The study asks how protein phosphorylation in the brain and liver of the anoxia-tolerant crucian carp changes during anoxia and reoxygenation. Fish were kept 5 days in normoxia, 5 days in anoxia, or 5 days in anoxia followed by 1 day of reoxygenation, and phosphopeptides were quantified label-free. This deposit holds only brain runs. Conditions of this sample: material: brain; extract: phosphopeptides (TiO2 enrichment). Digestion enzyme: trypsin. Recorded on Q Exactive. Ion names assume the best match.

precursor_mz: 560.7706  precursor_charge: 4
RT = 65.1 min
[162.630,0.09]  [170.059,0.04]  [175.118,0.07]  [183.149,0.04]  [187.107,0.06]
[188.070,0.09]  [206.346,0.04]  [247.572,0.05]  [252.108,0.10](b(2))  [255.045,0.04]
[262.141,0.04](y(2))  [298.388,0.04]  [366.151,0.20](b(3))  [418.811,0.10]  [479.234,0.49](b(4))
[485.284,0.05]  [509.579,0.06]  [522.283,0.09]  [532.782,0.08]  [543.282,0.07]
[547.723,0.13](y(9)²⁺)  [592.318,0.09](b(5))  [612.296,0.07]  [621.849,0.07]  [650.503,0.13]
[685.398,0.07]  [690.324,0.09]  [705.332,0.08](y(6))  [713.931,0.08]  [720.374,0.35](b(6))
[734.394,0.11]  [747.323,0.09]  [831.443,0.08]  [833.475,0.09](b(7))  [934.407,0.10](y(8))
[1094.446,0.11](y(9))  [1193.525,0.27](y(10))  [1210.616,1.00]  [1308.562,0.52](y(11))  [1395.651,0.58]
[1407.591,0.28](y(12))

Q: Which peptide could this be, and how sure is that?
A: NHNILQIVDVC[Carbamidomethyl]NDGEKEDK (confident)

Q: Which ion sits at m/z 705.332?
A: The peak at m/z 705.332 is the ion y(6), which here means the last 6 residues (GEKEDK), charge 1+.

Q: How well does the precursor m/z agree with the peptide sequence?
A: The calculated value is m/z 560.7708, and the resulting error is -0.3 ppm.

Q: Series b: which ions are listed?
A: b2, b3, b4, b5, b6 and b7.

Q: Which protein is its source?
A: RNA helicase (ddx5, A0A6P6JUQ7, Carassius auratus), residues 311 to 329 (not unique: other genes encoding it, 1).